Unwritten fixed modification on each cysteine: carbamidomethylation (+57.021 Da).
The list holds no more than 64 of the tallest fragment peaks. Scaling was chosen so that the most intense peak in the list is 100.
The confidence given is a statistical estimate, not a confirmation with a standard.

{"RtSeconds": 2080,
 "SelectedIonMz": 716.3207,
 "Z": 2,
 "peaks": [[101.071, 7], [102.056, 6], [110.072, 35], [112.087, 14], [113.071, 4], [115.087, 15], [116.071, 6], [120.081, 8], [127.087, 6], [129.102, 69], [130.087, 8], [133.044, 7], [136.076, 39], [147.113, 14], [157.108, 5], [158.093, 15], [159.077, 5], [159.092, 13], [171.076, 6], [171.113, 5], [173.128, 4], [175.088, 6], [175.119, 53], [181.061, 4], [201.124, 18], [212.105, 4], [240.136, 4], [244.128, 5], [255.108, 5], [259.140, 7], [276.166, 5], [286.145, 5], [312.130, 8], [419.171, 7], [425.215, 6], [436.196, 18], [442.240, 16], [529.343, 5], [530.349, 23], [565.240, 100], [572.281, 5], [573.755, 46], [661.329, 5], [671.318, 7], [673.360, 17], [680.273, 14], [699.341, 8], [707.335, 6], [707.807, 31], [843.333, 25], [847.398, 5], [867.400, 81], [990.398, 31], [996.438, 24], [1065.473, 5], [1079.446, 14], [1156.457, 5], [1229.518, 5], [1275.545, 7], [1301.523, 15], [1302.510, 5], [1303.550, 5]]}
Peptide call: LGDRFYDECTR
Certainty: confident
Formula: C60H90N18O21S
Error: +1.4 ppm
Bonds covered: 9 of 10
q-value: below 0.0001
Organism: Dreissena polymorpha
Order taken from the database: L1-G2
Explained peaks: 102.06: E immonium, 112.09: R-NH3 immonium, 120.08: F immonium, 133.04: C(cam) immonium, 136.08: Y immonium, 157.11: y1-H2O+, 158.09: y1-NH3+, 171.11: b2+, 175.12: y1+, 259.14: y2-NH3+, 276.17: y2+, 286.15: b3+, 419.17: y3-NH3+, 425.22: b4-NH3+, 436.20: y3+, 442.24: b4+, 565.24: y4+, 572.28: b5-NH3+, 573.76: y8++, 680.27: y5+, 707.81: precursor-NH3++, 843.33: y6+, 867.40: b7+, 990.40: y7+, 996.44: b8+, 1156.46: b9+, 1301.52: y10-NH3+

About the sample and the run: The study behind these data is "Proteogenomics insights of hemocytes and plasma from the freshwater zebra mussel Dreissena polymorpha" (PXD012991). organism=Dreissena polymorpha. Cleavage enzyme: trypsin. Data were collected on Q Exactive.